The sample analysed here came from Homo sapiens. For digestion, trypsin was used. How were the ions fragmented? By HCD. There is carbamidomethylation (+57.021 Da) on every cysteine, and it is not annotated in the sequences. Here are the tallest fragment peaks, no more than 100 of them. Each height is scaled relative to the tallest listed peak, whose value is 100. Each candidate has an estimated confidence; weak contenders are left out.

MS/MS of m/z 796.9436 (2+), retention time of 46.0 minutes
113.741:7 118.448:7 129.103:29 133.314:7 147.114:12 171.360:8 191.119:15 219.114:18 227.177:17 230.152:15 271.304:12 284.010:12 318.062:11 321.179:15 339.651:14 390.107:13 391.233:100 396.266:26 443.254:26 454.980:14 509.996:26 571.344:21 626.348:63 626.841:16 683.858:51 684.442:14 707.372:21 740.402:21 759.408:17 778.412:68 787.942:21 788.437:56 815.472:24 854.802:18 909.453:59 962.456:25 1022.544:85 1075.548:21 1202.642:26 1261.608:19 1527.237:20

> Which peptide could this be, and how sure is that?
{"LLDTKLMASTQPFK": "99%"}

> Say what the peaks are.
129.103 → y1-18
147.114 → y1
227.177 → b2
230.152 → internal TK
391.233 → y3
443.254 → b4
571.344 → b5
626.348 → y11^2+
683.858 → y12^2+
684.442 → b6
707.372 → y6
740.402 → y13^2+
778.412 → y7
787.942 → precursor-18^2+
788.437 → precursor-17^2+
815.472 → b7
909.453 → y8
1022.544 → y9
1202.642 → b11

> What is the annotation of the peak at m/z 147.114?
Peak at m/z 147.114, assigned y1: the last residue (K), charge 1+.

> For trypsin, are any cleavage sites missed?
missed=1; after K5.

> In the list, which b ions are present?
b2, b4, b5, b6, b7 and b11.